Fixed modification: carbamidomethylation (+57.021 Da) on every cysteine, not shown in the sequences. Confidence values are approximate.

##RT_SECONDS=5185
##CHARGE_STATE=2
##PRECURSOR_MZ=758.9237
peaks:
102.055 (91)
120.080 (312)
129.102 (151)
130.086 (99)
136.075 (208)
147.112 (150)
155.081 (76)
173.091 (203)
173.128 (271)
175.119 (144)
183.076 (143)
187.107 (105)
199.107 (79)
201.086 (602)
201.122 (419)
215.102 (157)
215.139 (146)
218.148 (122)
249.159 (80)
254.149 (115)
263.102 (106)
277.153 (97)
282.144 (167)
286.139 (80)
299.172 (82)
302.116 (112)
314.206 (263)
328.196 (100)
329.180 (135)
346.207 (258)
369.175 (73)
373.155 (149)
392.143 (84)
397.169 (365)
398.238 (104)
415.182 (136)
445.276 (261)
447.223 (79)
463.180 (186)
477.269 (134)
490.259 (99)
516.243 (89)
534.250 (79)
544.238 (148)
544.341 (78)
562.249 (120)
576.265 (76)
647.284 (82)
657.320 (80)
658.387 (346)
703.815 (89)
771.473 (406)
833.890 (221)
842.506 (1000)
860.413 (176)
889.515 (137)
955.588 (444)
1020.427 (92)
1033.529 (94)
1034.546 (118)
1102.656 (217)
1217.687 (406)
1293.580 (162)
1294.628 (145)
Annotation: [(147.112, "y1"), (218.148, "y2"), (346.207, "y3"), (445.276, "y4"), (544.341, "y5"), (658.387, "y6"), (771.473, "y7"), (842.506, "y8"), (955.588, "y9"), (1102.656, "y10"), (1217.687, "y11"), (201.086, "b2"), (415.182, "b4"), (562.249, "b5"), (129.102, "y1-H2O"), (130.086, "y1-NH3"), (201.122, "y2-NH3"), (328.196, "y3-H2O"), (329.180, "y3-NH3"), (183.076, "b2-H2O"), (282.144, "b3-H2O"), (397.169, "b4-H2O"), (544.238, "b5-H2O"), (657.320, "b6-H2O"), (102.055, "a1"), (173.091, "a2"), (534.250, "a5"), (187.107, "internal-VD-CO"), (215.102, "internal-VD"), (263.102, "internal-DF"), (286.139, "internal-AVD"), (299.172, "internal-ALN"), (398.238, "internal-ALNV"), (447.223, "internal-DFIA"), (120.080, "immonium F")]
Hits:
- EAVDFIALNVVQAK - 99%
Mods: none | Calculated mass: 1515.8297 Da | Mass error: +2.1 ppm | Matched intensity: 67% | Protein match: Complex 1 LYR protein domain-containing protein (AXG93_3911s1440, A0A176W4J8) | Protein's organism: Marchantia polymorpha | Precursor neutral mass: 1515.833 Da | Stretches of unproven order: E1-A2

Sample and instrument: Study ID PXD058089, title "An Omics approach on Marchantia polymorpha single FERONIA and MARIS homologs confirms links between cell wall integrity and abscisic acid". This sample is of Marchantia polymorpha origin. Conditions of this sample: run type: fraction series; material: thallus with rhizoids; pooled conditions: Tak-1, Tak-2, Mpfer-1, Mpmri-1; extract: strong cation exchange fractionation; fraction: SCX fraction 6. Protease for the digest: trypsin. The fragmentation method was HCD, and the measurements were made on Q Exactive Plus.